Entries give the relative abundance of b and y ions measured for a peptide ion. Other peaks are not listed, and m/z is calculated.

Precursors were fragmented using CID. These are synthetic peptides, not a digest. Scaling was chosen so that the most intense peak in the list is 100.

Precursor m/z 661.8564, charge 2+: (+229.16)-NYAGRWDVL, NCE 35
344.21 3 b1
344.69 1 y5(2+)
396.22 5 b5(2+)
489.26 2 b6(2+)
507.28 3 b2
546.77 100 b7(2+)
578.31 4 b3
596.31 19 b8(2+)
635.34 2 b4
745.40 2 y6
791.44 1 b5
816.44 3 y7
979.50 4 y8

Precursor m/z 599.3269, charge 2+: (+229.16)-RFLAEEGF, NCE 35
223.11 8 y2
352.15 2 y3
359.23 10 b4(2+)
386.27 6 b1
423.76 63 b5(2+)
481.19 1 y4
488.28 100 b6(2+)
516.79 65 b7(2+)
533.34 3 b2
552.23 2 y5
646.42 6 b3
717.46 8 b4
812.38 1 y7
846.50 15 b5
975.55 10 b6
1032.57 7 b7

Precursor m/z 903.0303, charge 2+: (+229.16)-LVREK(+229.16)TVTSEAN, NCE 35
343.25 1 b1
442.32 2 b2
593.39 4 b6(2+)
598.42 3 b3
642.92 13 b7(2+)
693.45 13 b8(2+)
727.47 11 b4
731.91 1 y11(2+)
736.96 7 b9(2+)
801.48 100 b10(2+)
837.00 65 b11(2+)
1078.59 4 y8
1084.72 1 b5
1207.64 2 y9
1284.84 3 b7
1385.89 1 b8

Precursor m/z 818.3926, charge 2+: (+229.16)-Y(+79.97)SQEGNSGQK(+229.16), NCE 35
376.28 81 y1
381.72 1 y5(2+)
410.23 3 y6(2+)
473.20 40 b1
504.33 16 y2
560.23 23 b2
561.36 90 y3
582.30 7 y9(2+)
648.39 100 y4
688.29 96 b3
762.43 45 y5
819.45 3 y6
874.35 25 b5
948.49 39 y7
988.40 69 b6
1075.43 10 b7
1076.55 20 y8
1132.45 14 b8
1163.59 62 y9
1260.51 62 b9

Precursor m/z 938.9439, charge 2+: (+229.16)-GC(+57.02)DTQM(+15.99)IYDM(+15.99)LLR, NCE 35
548.32 40 y4
562.25 100 b3
1315.64 40 y10
1329.57 60 b9

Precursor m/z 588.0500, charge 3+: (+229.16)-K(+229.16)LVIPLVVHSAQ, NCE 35
294.22 4 b1(2+)
305.15 2 y3
350.76 9 b2(2+)
400.29 23 b3(2+)
425.74 4 y8(2+)
442.20 11 y4
456.84 46 b4(2+)
505.36 10 b5(2+)
531.82 5 y10(2+)
541.27 3 y5
561.90 22 b6(2+)
611.44 84 b7(2+)
660.97 100 b8(2+)
700.51 1 b2
729.50 12 b9(2+)
753.43 1 y7
773.02 4 b10(2+)
799.58 7 b3
808.54 5 b11(2+)
850.48 9 y8
912.66 7 b4
963.56 3 y9
1320.94 2 b8

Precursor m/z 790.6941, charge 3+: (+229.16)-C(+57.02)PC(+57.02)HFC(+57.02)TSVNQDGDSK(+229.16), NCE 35
376.28 27 y1
390.20 23 b1
392.68 18 b4(2+)
463.31 64 y2
466.21 32 b5(2+)
487.25 5 b2
496.75 5 y7(2+)
546.22 55 b6(2+)
578.33 14 y3
589.80 5 y9(2+)
596.75 27 b7(2+)
635.36 77 y4
640.26 36 b8(2+)
647.28 27 b3
689.80 14 b9(2+)
720.34 9 y11(2+)
746.82 68 b10(2+)
750.38 86 y5
810.85 50 b11(2+)
862.40 18 y13(2+)
868.36 86 b12(2+)
878.44 23 y6
896.87 9 b13(2+)
931.41 23 b5
954.39 59 b14(2+)
990.94 9 y15(2+)
992.48 100 y7
997.90 9 b15(2+)
1091.55 32 y8
1178.59 18 y9
1192.49 23 b7
1279.63 18 y10
1378.59 5 b9
1439.66 5 y11

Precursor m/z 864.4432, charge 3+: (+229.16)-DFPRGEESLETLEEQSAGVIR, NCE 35
288.20 3 y2
345.20 35 b1
365.71 2 y7(2+)
373.21 8 b4(2+)
387.27 3 y3
401.72 3 b5(2+)
444.29 12 y4
466.25 18 b6(2+)
492.27 12 b2
515.33 11 y5
530.77 26 b7(2+)
551.30 2 y10(2+)
574.28 8 b8(2+)
589.32 3 b3
601.82 3 y11(2+)
602.36 27 y6
630.82 17 b9(2+)
695.35 81 b10(2+)
730.42 57 y7
745.87 64 b11(2+)
766.40 6 y14(2+)
802.44 42 b5
830.92 3 y15(2+)
859.46 15 y8
866.93 3 b13(2+)
895.44 2 y16(2+)
931.48 68 b6
988.51 71 y9
995.48 36 b15(2+)
1002.01 3 y18(2+)
1039.00 14 b16(2+)
1050.53 16 y19(2+)
1060.53 7 b7
1074.52 12 b17(2+)
1101.59 27 y10
1103.03 35 b18(2+)
1124.07 100 y20(2+)
1147.56 5 b8
1152.56 33 b19(2+)
1202.64 35 y11
1209.11 16 b20(2+)
1260.64 6 b9
1331.68 12 y12
1389.68 8 b10
1444.76 2 y13
1490.73 4 b11
1531.80 11 y14
1603.82 3 b12
1660.84 2 y15
1732.86 2 b13
1846.90 2 y17

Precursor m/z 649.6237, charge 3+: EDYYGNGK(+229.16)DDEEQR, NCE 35
245.08 2 b2
303.18 12 y2
408.14 4 b3
432.22 8 y3
561.26 17 y4
571.20 5 b4
574.79 8 y7(2+)
578.78 3 b8(2+)
603.30 40 y8(2+)
628.22 45 b5
636.29 6 b9(2+)
660.32 21 y9(2+)
676.29 14 y5
688.83 100 y10(2+)
693.80 10 b10(2+)
742.27 2 b6
758.33 3 b11(2+)
770.37 32 y11(2+)
791.32 27 y6
799.29 2 b7
822.85 4 b12(2+)
851.90 15 y12(2+)
886.88 6 b13(2+)
909.41 2 y13(2+)

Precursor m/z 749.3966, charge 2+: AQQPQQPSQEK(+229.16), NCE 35
328.16 11 b3
376.28 7 y1
473.26 2 y6(2+)
505.32 7 y2
537.29 3 y7(2+)
553.27 4 b5
585.82 100 y8(2+)
633.38 3 y3
649.85 44 y9(2+)
681.33 40 b6
713.88 3 y10(2+)
720.41 3 y4
817.46 78 y5
945.52 10 y6
993.47 3 b9
1073.58 2 y7
1122.52 6 b10
1170.63 51 y8
1298.69 1 y9

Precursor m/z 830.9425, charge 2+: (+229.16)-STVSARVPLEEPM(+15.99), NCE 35
635.37 50 b10(2+)
699.89 100 b11(2+)
731.33 7 y6
748.42 36 b12(2+)
930.56 14 b7
1269.74 7 b10
1398.78 29 b11